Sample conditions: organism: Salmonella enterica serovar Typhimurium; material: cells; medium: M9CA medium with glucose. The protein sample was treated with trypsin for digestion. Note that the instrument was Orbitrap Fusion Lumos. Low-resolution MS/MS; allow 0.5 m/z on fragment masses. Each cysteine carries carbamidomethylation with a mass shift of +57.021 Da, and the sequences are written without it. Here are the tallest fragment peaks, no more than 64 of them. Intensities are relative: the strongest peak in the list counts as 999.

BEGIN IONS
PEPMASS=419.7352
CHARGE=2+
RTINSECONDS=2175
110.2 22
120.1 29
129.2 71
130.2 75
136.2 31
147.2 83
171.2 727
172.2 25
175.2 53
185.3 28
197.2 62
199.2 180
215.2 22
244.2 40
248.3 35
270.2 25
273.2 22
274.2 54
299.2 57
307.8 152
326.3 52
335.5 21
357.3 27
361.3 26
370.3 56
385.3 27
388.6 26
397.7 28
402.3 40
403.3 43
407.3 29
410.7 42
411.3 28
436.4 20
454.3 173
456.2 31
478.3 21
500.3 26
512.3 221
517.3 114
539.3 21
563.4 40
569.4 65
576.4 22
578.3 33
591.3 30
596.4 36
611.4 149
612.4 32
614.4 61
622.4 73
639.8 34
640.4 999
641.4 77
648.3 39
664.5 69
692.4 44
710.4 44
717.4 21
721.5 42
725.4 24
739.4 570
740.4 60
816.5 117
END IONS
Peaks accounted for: 147.2 (y1 +K), 248.3 (y2 +T), 361.3 (y3 +I), 569.4 (y5 +D(+21.98)A), 640.4 (y6 +A), 739.4 (y7 +V), 199.2 (b2 +VV), 270.2 (b3 +A), 407.3 (b4 +D(+21.98)), 478.3 (b5 +A), 591.3 (b6 +I), 692.4 (b7 +T), 129.2 (y1-H2O), 622.4 (y6-H2O), 721.5 (y7-H2O), 171.2 (a2), 563.4 (a6), 641.4 (y6+i), 740.4 (y7+i)
Hits:
1) VVADAITK + a sodium ion in place of a proton (+21.982 Da) (site open), probability 0.90
Observed mass: 837.456 Da